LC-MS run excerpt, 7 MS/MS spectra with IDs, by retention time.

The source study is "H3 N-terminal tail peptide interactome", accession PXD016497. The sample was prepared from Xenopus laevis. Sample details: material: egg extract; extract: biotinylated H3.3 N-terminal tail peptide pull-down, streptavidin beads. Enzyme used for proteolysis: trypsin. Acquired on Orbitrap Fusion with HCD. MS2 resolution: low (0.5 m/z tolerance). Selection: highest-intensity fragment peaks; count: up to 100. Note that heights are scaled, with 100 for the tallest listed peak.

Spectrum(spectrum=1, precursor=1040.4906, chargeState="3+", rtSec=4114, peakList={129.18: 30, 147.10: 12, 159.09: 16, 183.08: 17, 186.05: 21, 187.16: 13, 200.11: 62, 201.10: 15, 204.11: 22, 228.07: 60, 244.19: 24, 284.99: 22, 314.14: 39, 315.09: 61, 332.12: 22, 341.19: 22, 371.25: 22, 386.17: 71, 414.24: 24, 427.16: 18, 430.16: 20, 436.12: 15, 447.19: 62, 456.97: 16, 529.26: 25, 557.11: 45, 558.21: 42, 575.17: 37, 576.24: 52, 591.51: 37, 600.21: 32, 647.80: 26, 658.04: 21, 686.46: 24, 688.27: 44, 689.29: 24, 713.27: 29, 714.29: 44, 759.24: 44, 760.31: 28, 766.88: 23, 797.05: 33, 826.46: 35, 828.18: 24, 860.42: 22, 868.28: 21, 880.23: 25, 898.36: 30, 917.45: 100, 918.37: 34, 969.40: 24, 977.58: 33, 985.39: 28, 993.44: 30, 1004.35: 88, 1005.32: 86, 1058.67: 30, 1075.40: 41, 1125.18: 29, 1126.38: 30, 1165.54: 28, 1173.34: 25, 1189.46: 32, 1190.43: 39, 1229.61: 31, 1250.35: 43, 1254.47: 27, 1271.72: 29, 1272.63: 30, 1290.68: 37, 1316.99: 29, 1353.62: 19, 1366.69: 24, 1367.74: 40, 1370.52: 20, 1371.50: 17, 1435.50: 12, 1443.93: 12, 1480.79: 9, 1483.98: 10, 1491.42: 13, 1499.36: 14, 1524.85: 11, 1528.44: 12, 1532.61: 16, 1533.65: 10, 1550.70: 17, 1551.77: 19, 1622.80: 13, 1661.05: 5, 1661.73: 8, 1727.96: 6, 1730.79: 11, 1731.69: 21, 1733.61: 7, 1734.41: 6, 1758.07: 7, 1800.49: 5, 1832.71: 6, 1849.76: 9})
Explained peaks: y1 +K at 147.10, y2 +G at 204.11, y3 +Q at 332.12, y4 +D at 447.19, y5 +Q at 575.17, y6 +I at 688.27, y7 +A at 759.24, y8 +T at 860.42, y9 +G at 917.45, y10 +S at 1004.35, y11 +A at 1075.40, y12 +N at 1189.46, y13 +T at 1290.68, y28 2+ at 1367.74, b2 +NL at 228.07, b3 +G at 284.99, b4 +T at 386.17, b14 at 1370.52, b22 2+ at 1058.67, y2-H2O at 186.05, y3-H2O at 314.14, y3-NH3 at 315.09, y4-NH3 at 430.16, y16-NH3 at 1532.61, y17-NH3 at 1661.73, y18-H2O at 1731.69, b13-NH3 at 1254.47, b14-NH3 at 1353.62, a2 at 200.11, y6 isotope at 689.29, y7 isotope at 760.31, y9 isotope at 918.37, b14 isotope at 1371.50, y16-NH3 isotope at 1533.65
Match: NLGTPSELESTAAVAEDGSTNASGTAIQDQGK (confident)

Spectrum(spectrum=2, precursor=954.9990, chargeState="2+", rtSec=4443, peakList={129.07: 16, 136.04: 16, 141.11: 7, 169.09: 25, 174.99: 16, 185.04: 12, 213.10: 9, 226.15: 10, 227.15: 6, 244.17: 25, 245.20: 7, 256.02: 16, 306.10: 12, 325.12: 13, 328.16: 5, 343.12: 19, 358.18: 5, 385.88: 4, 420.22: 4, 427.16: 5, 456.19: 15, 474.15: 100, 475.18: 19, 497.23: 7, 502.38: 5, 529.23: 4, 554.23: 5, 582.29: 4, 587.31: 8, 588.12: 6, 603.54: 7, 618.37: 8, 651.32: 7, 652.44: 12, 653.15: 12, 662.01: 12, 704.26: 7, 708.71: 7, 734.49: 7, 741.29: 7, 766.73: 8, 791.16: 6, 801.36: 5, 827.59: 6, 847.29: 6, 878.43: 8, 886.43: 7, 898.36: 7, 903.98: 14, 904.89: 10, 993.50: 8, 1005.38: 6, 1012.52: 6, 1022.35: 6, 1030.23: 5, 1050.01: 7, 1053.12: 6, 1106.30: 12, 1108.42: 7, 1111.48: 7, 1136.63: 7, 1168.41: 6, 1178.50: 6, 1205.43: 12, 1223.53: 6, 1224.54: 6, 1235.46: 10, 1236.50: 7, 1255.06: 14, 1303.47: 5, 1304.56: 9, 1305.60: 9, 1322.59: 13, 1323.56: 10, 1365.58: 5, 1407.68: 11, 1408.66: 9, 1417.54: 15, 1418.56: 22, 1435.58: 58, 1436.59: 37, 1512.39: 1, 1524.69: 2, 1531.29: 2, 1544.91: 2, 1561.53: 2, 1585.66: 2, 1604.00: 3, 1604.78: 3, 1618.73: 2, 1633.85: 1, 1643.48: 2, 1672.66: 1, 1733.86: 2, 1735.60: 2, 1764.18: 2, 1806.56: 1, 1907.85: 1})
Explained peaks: y3 +SSL at 306.10, y5 +PA at 474.15, y6 +I at 587.31, y11 at 1168.41, b2 +VI at 213.10, b3 +D at 328.16, b4 +K at 456.19, b7 +DGI at 741.29, b8 +H at 878.43, b9 +D at 993.50, b11 +LE at 1235.46, b12 +S at 1322.59, b12 2+ at 662.01, b13 +I at 1435.58, b14 2+ +P at 766.73, y9-H2O at 898.36, b5-NH3 at 554.23, b12-H2O at 1304.56, b12-NH3 at 1305.60, b13-NH3 at 1418.56, b15-H2O at 1585.66, a2 at 185.04, a13 at 1407.68, y5 isotope at 475.18, b11 isotope at 1236.50, b12 isotope at 1323.56, b13 isotope at 1436.59
Match: VIDKDGIHDLESIPASSL (confident)

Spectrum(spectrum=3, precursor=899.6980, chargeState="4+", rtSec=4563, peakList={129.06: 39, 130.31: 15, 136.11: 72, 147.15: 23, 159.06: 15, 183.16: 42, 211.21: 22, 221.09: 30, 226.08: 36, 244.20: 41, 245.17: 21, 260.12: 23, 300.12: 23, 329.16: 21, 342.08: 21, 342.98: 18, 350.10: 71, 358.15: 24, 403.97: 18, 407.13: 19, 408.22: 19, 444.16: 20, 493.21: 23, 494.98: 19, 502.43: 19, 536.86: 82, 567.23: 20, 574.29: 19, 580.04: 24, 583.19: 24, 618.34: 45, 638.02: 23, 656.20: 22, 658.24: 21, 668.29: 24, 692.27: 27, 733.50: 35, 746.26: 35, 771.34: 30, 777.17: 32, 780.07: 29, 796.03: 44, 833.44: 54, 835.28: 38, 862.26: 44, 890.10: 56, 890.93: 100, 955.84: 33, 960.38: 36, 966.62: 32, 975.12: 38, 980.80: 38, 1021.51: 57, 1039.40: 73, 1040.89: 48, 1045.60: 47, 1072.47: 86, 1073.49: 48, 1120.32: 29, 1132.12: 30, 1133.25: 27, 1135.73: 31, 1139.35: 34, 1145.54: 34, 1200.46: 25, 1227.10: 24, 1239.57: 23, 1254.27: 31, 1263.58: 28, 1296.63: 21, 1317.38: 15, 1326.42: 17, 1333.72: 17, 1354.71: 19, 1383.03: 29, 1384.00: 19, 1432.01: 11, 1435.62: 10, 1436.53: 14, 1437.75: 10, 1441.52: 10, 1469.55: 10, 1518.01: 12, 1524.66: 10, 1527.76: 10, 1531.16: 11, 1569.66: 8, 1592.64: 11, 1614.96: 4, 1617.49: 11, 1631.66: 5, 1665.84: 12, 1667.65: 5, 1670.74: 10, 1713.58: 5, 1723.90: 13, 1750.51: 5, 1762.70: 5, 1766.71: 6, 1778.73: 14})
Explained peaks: y1 +K at 147.15, y2 +I at 260.12, y7 at 733.50, y8 +E at 862.26, y10 +PL at 1072.47, y10 2+ at 536.86, y11 2+ +Y at 618.34, y14 +PLF at 1592.64, y27 3+ at 1021.51, b2 +YG at 221.09, b3 +E at 350.10, b15 at 1665.84, b16 +L at 1778.73, b16 2+ at 890.10, b25 2+ at 1432.01, b27 2+ +GD at 1518.01, y1-H2O at 129.06, y6-H2O at 658.24, y29-H2O 2+ at 1614.96, a13 at 1436.53, b8 or b15 2+ at 833.44, immonium Y at 136.11, y10 isotope at 1073.49
Match: YGEIAANNHLEDHNSLPKPLFYPLEGDTAEIK (confident)

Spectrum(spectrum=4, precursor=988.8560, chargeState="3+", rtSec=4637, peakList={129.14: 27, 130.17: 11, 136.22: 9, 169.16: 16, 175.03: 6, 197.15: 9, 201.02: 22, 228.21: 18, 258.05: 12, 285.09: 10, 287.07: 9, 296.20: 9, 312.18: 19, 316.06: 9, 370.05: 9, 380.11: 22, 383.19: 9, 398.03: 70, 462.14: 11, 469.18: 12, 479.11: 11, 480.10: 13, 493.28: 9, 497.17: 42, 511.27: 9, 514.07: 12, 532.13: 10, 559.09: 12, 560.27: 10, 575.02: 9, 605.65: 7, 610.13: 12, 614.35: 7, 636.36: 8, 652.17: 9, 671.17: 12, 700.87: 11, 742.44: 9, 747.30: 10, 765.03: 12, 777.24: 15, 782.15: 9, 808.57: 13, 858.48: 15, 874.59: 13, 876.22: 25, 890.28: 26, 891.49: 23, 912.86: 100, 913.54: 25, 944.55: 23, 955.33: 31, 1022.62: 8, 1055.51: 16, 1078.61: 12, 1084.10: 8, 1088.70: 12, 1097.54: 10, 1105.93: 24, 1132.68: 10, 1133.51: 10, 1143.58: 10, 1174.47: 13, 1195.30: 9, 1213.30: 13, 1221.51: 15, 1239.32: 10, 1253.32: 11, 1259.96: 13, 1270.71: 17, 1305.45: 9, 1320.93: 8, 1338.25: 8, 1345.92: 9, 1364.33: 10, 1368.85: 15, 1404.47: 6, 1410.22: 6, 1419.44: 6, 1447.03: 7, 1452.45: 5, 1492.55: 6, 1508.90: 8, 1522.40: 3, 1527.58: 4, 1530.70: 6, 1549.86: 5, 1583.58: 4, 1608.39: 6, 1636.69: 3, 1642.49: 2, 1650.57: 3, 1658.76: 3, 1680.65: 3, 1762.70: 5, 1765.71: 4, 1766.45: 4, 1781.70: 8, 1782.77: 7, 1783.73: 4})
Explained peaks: y5 at 671.17, y6 +A at 742.44, y9 +HAQ at 1078.61, y15 at 1781.70, y16 2+ +K at 955.33, y21 2+ at 1213.30, y22 2+ +D at 1270.71, y24 2+ +PV at 1368.85, y24 3+ at 912.86, b14 at 1530.70, y1-H2O at 129.14, a2 at 201.02, b10 or y18 2+ at 1055.51, immonium Y at 136.22, y15 isotope at 1782.77
Match: EVPVDTLTTVKPYSNEIHAQAPQWLK (confident)

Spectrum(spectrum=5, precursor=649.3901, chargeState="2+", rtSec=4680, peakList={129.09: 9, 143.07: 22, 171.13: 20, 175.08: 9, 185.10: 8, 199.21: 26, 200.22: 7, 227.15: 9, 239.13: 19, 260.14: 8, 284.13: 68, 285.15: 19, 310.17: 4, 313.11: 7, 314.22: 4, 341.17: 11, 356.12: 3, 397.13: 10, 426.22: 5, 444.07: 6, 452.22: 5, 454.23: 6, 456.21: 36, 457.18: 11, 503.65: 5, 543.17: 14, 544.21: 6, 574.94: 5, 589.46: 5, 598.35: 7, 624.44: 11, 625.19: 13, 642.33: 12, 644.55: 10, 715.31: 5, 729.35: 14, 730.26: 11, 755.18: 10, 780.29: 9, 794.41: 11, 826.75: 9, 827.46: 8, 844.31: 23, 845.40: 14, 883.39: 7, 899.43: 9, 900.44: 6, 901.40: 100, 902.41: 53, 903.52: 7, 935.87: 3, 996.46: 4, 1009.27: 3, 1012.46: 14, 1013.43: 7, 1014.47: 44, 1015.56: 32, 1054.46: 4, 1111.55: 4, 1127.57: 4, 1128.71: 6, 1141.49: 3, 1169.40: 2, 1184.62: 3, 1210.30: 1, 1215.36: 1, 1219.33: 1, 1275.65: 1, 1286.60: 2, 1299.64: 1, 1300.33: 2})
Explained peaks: y2 +IK at 260.14, y4 +PV at 456.21, y5 +S at 543.17, y6 +V at 642.33, y7 +S at 729.35, y8 +D at 844.31, y9 +G at 901.40, y10 +L at 1014.47, y11 +I at 1127.57, b2 +GI at 171.13, b3 +I at 284.13, b4 +L at 397.13, b5 +G at 454.23, y1-H2O at 129.09, y3-H2O at 341.17, y7-H2O 2+ at 356.12, y9-H2O at 883.39, y10-H2O at 996.46, a2 at 143.07, a5 at 426.22, y4 isotope at 457.18, y5 isotope at 544.21, y8 isotope at 845.40, y9 isotope at 902.41, y10 isotope at 1015.56
Match: GIILGDSVSPVIK (confident)

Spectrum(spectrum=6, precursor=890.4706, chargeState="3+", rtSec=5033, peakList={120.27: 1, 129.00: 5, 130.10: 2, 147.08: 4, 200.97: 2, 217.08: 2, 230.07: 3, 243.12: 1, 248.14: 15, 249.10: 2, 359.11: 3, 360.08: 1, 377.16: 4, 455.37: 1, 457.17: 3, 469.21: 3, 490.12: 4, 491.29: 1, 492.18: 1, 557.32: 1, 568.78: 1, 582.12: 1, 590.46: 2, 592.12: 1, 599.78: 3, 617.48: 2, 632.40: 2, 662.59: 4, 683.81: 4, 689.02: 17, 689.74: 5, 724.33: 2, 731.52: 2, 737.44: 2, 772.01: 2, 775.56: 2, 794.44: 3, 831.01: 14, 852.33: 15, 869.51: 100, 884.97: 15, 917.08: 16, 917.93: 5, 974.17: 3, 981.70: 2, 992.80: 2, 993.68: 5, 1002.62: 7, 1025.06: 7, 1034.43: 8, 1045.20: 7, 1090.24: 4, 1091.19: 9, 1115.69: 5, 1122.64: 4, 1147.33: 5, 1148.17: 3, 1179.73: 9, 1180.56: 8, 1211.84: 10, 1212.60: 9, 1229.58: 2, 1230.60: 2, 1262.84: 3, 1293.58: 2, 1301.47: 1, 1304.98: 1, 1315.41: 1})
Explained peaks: y1 +K at 147.08, y2 +T at 248.14, y3 +E at 377.16, y4 +L at 490.12, y23 3+ at 852.33, b8 2+ at 469.21, b9 +P at 1034.43, b12 2+ +GAT at 632.40, b13 2+ +L at 689.02, b17 2+ at 917.08, b22 2+ at 1211.84, y1-H2O at 129.00, y2-H2O at 230.07, y3-H2O at 359.11, b19-H2O 2+ at 1025.06, y4 isotope at 491.29
Match: DLPRIEGRPGATLPPM[Oxidation]DFSILETK (confident)

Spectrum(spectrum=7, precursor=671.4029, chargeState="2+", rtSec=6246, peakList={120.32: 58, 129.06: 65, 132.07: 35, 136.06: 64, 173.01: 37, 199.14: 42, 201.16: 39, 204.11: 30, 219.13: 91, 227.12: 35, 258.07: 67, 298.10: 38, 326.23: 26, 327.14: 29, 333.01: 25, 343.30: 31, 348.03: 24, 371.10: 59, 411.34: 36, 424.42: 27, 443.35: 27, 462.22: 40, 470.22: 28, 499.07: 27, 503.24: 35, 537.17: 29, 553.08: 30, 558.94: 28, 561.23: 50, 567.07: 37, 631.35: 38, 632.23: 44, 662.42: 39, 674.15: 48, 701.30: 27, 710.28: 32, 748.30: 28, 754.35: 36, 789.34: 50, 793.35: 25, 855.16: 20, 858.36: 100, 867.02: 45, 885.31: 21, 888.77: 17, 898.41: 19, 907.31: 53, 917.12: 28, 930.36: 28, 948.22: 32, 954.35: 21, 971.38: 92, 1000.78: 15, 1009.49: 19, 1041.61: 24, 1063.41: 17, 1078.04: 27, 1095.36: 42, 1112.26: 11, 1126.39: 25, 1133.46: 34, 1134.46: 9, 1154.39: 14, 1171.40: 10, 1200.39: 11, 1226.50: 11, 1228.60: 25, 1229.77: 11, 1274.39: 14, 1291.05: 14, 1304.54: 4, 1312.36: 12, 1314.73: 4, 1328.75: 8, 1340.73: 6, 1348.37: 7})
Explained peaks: y2 +GK at 204.11, y3 +E at 333.01, y4 +E at 462.22, y5 +V at 561.23, y6 +L at 674.15, y8 +AL at 858.36, y9 +I at 971.38, y11 +SL at 1171.40, y12 +G at 1228.60, b3 +LGS at 258.07, b4 +L at 371.10, b10 at 1009.49, y1-H2O at 129.06, y9-NH3 at 954.35, b6-H2O at 537.17, precursor-H2O 2+ at 662.42, y12 isotope at 1229.77
Match: LGSLIALLVEEGK (confident)